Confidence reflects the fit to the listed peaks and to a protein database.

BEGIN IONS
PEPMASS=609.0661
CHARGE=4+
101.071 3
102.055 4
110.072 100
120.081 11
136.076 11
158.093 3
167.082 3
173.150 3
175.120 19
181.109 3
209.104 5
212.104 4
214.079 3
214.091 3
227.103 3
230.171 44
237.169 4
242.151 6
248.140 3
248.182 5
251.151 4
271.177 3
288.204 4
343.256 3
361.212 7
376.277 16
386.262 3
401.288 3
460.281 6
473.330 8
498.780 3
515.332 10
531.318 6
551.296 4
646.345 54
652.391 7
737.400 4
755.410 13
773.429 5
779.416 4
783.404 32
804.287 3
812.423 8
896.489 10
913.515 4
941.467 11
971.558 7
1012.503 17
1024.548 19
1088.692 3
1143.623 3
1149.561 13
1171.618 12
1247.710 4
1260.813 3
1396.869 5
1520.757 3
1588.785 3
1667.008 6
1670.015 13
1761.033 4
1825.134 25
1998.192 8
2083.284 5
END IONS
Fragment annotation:
ion	m/z
immonium Q	101.071
immonium E	102.055
immonium H	110.072
immonium F	120.081
y1-NH3	158.093
y1	175.120
int(HA-CO)	181.109
int(HA)	209.104
tag ion	230.171
int(LQ)	242.151
int(HL)	251.151
y2-NH3	271.177
y2	288.204
b1	361.212
y3	401.288
b2	460.281
y4	515.332
b3	531.318
b4	646.345
y5	652.391
a5	755.410
b5	783.404
y6	812.423
b6	896.489
y7	941.467
y8	1012.503
b7	1024.548
a8	1143.623
y9	1149.561
b8	1171.618
y12-NH3	1520.757
Sequences that fit:
- [+229.1629]-MVADHLQFLHAEC[+57.0215]HNIIR - 99%
Elemental formula: C104[13C]4H170N31[15N]O28S2
Monoisotopic mass: 2432.2408 Da
Error: -2.3 ppm
Cleavages seen: 17 of 17
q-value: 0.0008
Organism: Homo sapiens
Order not fixed by the main ion series: none

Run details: Biological source: Homo sapiens. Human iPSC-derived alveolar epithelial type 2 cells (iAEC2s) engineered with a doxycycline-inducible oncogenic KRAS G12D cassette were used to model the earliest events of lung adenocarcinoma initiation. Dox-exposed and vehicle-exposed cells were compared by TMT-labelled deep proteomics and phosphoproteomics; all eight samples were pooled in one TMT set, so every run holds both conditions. The proteins had been digested by trypsin. Measured on Q Exactive HF-X. The software merged each recognised isotope cluster into one peak at charge 1.